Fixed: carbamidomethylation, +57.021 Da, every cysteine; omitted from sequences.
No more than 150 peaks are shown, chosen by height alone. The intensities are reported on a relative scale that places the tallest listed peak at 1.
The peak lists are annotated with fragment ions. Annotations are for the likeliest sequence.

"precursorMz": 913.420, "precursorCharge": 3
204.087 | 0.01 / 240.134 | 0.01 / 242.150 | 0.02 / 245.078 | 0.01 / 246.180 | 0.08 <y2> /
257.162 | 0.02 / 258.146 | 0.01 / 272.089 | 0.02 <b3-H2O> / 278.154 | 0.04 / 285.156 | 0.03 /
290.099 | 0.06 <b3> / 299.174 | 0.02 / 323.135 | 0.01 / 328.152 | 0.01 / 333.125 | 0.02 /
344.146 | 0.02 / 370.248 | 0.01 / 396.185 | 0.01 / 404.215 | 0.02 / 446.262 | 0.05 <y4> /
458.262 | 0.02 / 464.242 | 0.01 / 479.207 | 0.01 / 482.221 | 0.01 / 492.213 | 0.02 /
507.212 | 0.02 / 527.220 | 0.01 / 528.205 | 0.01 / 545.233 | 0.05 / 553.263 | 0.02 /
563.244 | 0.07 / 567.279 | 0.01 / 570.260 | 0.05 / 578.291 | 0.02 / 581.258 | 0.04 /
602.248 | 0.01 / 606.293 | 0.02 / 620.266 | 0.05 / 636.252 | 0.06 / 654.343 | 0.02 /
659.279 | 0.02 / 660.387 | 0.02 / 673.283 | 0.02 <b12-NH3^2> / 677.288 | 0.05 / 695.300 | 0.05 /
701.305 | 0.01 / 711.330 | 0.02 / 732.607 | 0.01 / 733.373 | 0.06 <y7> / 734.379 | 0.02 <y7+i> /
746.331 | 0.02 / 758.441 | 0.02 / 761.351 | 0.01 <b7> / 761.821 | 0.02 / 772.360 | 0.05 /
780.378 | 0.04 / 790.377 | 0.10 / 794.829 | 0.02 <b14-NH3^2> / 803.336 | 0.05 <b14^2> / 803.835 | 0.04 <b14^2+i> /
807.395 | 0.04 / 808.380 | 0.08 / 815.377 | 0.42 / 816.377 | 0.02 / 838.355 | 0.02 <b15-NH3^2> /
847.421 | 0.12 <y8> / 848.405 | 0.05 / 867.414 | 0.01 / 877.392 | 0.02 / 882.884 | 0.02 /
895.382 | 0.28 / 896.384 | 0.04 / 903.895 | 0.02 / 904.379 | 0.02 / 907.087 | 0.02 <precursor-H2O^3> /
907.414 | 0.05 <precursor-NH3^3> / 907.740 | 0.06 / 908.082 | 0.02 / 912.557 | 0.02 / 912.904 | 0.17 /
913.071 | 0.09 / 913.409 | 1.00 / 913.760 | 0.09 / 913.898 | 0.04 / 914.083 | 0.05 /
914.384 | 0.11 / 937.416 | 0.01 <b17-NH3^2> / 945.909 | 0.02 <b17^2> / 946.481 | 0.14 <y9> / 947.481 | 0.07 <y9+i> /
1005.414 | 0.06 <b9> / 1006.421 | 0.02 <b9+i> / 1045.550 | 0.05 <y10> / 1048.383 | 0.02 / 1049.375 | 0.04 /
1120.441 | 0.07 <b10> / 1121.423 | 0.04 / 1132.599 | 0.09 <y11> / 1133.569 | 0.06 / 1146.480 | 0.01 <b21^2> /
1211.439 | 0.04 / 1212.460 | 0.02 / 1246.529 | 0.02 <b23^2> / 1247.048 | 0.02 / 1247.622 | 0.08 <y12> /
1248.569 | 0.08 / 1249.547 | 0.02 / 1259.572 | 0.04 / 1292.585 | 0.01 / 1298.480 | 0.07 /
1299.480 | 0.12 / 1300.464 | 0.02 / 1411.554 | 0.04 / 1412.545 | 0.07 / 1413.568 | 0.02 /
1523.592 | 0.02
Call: SSDVTDREDDKNQDSVVNGTEAEVK isolated at M+1
ID confidence: 90%
Competing matches: n/a
PTMs: none
Formula: C108H177N33O50
Theoretical neutral mass: 2736.2322 Da
Bond coverage: 12 of 24
From protein: Striatin (STRN, O43815)
Position in protein: 190-214
Order not fixed by the main ion series: S1-D3, V4-R7, E8-D9, K11-Q13, G19-E21, A22-E23, V24-K25

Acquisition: Sampled organism(s): Homo sapiens. Experimental condition: strain: OVISE; material: cultured cells; genotype: ARID1A mutant with tet-inducible wild-type ARID1A; treatment: vehicle (DMSO); time: 96 h; medium: RPMI 1640 with 10% fetal calf serum. Peptide fragmentation: HCD.